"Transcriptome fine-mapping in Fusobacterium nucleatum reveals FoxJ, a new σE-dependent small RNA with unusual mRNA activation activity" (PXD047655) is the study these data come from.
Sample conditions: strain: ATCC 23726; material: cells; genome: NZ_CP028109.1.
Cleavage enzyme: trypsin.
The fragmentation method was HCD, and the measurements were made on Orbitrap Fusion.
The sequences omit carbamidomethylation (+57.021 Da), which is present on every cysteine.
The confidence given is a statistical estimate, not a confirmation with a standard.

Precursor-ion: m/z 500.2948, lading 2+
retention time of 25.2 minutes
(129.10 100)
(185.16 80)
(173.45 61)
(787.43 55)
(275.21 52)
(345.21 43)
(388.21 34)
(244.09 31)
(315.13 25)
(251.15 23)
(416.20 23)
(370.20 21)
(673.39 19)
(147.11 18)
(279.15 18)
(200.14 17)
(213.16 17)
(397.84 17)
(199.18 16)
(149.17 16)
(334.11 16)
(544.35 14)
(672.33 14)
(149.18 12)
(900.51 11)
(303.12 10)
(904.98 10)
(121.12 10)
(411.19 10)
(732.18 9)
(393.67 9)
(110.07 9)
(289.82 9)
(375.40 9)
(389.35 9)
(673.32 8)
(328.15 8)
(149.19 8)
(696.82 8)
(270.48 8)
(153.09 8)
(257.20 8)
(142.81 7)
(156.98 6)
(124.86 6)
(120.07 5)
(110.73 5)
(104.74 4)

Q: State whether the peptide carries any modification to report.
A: None to report.

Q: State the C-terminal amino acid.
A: K (lysine).

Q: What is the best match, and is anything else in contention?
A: VLNEAKPTK [confident, 99%]

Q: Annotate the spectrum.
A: {"y1-18": 129.10, "y1": 147.11, "a2": 185.16, "b2": 213.16, "internal-NEA": 315.13, "y3": 345.21, "y5": 544.35, "y6": 673.39, "y7": 787.43, "y8": 900.51}

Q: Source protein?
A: SPFH/Band 7/PHB domain protein (HMPREF0397_1662, D5REM7), residues 244 to 252.

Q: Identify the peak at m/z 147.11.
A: Assignment for m/z 147.11: y1, i.e. the last residue (K), charge 1+.

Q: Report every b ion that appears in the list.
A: b2.